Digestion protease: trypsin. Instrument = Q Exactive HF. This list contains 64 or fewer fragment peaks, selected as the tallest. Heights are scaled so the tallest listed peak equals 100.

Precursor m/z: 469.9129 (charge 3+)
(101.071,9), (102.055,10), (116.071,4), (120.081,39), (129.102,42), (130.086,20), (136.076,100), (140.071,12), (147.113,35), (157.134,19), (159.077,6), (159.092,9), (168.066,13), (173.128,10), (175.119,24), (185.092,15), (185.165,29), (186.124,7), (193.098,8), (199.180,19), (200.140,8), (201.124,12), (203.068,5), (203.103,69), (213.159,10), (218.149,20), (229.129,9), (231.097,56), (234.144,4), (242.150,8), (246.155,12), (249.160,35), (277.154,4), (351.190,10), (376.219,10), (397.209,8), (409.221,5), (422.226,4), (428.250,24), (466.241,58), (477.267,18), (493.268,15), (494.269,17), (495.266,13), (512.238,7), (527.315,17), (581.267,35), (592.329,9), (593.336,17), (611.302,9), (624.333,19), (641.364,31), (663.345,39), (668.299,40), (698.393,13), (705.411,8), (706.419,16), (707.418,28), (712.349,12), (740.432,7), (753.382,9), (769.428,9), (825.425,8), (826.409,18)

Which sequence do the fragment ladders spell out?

The precursor's neutral mass is 1406.717 Da, given m/z 469.9129 and charge 3+.

From the C-terminus, the y series, with water plus one proton (19.018) as its origin:
y1 175.119: +156.101 = R
y2 246.155: +71.036 = A
y3 409.221: +163.066 = Y
y4 466.241: +57.020 = G
y5 581.267: +115.026 = D
y6 668.299: +87.032 = S
Last y ion to whole peptide (MH+): 739.43 = residues not identified by this step

Start at 1.007 (a proton) and follow the b series from the N-terminus:
b2 186.124: +185.117 = a gap that may be G + K (this step gives no order)
b4 428.250: +242.126 = a gap that may be E + L/I, or K + N (this step gives no order)
b5 527.315: +99.065 = V
b6 641.364: +114.049 = N
b7 740.432: +99.068 = V

Partial sequence: <185.117><242.126>VNVSDGYAR.

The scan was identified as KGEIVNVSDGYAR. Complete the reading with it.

185.117 Da is KG, whose residues add up to 185.116.
242.126 Da is EI, whose residues add up to 242.127.
The peptide's calculated mass is 1406.715 Da.

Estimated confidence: near certain
Fragment matches:
mz,ion
175.119,y1
246.155,y2
409.221,y3
466.241,y4
581.267,y5
668.299,y6
186.124,b2
428.250,b4
527.315,b5
641.364,b6
740.432,b7
229.129,y2-NH3
624.333,b6-NH3
102.055,Imm-E
136.076,Imm-Y